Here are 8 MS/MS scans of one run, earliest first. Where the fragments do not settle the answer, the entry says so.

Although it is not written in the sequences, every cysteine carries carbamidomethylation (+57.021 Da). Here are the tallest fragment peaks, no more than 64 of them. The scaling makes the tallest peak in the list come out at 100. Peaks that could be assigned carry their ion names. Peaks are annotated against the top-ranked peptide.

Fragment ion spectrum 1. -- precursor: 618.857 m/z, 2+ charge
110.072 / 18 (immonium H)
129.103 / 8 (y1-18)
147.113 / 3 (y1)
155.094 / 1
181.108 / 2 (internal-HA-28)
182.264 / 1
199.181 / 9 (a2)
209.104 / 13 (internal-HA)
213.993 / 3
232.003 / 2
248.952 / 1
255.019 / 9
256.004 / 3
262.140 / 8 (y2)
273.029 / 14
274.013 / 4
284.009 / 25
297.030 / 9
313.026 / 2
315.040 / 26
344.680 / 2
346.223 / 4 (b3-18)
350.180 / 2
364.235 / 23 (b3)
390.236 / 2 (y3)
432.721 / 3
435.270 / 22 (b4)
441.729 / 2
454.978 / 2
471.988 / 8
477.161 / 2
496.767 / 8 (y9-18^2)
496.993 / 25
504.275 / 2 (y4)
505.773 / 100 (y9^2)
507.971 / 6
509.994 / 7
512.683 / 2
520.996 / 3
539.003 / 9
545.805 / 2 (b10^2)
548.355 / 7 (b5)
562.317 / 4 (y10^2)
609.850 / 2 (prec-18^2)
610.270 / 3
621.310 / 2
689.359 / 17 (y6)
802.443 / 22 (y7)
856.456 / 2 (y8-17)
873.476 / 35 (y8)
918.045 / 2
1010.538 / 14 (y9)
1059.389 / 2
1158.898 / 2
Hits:
#1 LIHAIANNKDK	high

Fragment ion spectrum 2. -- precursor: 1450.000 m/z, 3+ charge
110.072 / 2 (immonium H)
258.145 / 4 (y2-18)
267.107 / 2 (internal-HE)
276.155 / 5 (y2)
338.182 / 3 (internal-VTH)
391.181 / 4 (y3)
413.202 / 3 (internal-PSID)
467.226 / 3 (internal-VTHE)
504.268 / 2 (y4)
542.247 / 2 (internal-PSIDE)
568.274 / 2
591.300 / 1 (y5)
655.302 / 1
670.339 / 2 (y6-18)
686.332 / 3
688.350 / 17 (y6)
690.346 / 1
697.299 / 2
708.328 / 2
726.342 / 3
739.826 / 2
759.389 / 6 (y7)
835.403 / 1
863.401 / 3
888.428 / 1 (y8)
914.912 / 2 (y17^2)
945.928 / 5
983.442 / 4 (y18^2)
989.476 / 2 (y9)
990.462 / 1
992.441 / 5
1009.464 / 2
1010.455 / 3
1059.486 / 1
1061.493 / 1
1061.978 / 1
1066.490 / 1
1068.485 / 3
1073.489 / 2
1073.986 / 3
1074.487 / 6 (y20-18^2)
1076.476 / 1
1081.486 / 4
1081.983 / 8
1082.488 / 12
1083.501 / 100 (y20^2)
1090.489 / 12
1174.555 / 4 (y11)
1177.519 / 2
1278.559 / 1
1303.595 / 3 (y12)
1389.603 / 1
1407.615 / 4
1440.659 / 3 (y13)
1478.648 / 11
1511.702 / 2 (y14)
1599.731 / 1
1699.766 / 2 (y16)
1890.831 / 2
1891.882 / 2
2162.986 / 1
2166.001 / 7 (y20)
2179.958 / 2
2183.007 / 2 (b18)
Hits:
#1 SMSPEERARYLEN(deam)YDAIRVTHETSAHEGQTEAPSIDEK	medium
#2 SMSPEERARYLENYDAIRVTHETSAHEGQTEAPSIDEK isolated at M+1	very low
The 1 Da shift has two readings: isotope or deamidation.

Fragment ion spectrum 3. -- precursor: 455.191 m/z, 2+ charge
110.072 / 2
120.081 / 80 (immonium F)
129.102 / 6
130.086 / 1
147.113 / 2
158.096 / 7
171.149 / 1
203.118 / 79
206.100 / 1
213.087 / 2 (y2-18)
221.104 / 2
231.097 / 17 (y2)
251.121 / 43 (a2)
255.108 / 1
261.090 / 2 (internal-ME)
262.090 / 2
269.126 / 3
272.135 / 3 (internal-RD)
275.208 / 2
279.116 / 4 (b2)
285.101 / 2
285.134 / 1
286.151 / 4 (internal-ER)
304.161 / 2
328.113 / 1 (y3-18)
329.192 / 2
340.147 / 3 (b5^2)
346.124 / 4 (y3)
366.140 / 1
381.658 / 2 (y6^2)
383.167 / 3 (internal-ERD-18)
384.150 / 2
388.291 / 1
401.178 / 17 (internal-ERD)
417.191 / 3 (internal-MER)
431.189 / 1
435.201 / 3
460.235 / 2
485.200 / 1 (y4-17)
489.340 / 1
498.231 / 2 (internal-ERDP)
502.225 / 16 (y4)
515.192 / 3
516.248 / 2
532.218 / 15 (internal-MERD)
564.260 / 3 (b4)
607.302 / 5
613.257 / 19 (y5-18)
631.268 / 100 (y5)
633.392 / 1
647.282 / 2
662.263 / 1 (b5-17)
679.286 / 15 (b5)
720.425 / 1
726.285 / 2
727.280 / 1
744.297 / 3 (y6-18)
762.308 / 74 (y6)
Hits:
#1 FMERDPD	high

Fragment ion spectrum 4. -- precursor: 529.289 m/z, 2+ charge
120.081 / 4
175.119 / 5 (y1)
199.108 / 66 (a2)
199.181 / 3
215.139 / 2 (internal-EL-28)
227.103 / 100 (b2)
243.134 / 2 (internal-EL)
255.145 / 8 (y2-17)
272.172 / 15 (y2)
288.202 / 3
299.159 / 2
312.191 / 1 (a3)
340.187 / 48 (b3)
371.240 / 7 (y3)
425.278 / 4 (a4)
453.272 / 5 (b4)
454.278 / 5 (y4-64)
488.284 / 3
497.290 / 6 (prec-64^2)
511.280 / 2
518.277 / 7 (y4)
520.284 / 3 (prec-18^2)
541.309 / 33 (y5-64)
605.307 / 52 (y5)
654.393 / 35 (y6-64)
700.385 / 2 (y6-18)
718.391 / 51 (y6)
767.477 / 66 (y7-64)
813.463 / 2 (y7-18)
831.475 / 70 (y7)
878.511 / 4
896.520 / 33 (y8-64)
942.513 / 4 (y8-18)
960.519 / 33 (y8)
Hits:
#1 PELLSM(ox)VPR	high

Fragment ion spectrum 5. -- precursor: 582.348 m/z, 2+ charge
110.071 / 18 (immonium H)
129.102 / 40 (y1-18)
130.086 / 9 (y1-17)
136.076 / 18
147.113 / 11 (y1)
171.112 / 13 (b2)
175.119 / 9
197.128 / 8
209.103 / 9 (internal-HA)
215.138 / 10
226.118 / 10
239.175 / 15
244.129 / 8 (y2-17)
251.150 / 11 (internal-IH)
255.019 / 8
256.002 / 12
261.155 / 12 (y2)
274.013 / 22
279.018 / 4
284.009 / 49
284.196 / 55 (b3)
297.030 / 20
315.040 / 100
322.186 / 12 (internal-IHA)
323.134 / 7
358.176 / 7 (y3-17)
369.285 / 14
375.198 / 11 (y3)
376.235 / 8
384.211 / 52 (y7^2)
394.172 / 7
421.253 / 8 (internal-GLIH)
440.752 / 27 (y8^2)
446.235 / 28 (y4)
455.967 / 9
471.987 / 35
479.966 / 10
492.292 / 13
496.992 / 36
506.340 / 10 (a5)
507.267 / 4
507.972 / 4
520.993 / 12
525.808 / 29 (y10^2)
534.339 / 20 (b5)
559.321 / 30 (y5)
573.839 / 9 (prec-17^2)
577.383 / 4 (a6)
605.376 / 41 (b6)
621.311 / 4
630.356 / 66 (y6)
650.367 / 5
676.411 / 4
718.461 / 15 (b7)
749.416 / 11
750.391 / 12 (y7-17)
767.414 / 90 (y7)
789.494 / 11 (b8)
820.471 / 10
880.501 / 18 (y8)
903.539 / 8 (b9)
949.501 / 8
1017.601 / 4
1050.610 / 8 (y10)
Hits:
#1 IGLIHAIANNK	high

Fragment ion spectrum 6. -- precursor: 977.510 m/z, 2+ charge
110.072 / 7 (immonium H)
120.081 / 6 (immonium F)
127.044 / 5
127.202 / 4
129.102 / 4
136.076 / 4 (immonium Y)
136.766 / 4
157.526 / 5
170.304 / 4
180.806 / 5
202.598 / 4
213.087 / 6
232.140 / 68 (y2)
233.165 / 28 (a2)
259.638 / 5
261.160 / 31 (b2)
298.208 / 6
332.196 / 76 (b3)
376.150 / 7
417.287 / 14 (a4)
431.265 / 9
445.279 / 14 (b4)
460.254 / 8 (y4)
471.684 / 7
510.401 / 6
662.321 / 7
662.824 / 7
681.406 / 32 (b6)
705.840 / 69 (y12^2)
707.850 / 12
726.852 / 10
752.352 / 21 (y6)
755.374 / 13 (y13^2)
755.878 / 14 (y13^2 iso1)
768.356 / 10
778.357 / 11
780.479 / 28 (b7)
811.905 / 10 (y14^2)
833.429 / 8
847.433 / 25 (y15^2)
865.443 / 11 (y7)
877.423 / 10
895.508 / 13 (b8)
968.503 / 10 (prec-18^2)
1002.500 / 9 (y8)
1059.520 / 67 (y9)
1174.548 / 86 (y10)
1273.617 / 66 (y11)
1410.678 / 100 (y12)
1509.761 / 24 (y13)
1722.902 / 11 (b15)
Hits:
#1 FIALVHVDGHLYELDGR	high

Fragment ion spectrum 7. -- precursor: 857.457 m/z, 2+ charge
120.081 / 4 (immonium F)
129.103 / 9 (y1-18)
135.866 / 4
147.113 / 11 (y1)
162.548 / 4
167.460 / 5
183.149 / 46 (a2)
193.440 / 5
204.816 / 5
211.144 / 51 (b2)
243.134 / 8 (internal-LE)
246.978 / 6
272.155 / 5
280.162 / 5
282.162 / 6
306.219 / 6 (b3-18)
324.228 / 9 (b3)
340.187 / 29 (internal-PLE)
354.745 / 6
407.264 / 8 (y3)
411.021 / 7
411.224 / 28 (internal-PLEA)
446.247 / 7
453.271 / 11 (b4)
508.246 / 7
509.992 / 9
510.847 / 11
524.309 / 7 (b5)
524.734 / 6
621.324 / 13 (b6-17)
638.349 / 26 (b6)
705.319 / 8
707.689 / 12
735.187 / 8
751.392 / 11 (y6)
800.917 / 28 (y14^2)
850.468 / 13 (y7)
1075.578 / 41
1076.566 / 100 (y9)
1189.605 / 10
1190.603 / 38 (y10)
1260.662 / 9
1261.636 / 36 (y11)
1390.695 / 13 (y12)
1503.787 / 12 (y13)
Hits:
#1 LPLEANPEVTN(deam)QFLK	low
#2 LPLEANPEVTNQ(deam)FLK	low
The site of the modification is ambiguous.

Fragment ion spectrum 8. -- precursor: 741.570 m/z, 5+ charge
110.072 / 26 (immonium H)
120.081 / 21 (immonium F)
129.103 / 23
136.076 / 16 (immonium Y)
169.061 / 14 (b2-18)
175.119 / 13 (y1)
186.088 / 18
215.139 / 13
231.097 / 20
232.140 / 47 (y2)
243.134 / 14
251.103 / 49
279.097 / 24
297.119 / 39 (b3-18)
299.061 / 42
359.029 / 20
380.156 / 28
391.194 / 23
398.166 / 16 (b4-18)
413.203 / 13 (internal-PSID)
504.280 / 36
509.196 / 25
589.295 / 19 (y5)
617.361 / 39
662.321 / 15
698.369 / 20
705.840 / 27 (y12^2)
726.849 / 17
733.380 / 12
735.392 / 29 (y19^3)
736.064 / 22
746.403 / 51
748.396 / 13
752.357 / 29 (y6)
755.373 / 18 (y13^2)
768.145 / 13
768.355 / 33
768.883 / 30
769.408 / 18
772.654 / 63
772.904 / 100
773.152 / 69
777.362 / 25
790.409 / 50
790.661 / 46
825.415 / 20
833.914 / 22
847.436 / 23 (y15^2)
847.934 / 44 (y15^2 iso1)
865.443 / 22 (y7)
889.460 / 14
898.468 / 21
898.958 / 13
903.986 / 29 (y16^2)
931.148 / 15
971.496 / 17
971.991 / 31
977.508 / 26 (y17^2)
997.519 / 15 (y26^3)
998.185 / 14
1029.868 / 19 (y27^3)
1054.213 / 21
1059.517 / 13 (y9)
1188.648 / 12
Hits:
#1 EGQTEAPSIDEKVDLHFIALVHVDGHLYELDGR isolated at M+1	fairly high
#2 EGQ(deam)TEAPSIDEKVDLHFIALVHVDGHLYELDGR	very low
The 1 Da shift has two readings: isotope or deamidation.

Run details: Sample from Homo sapiens. Dissociation method: HCD.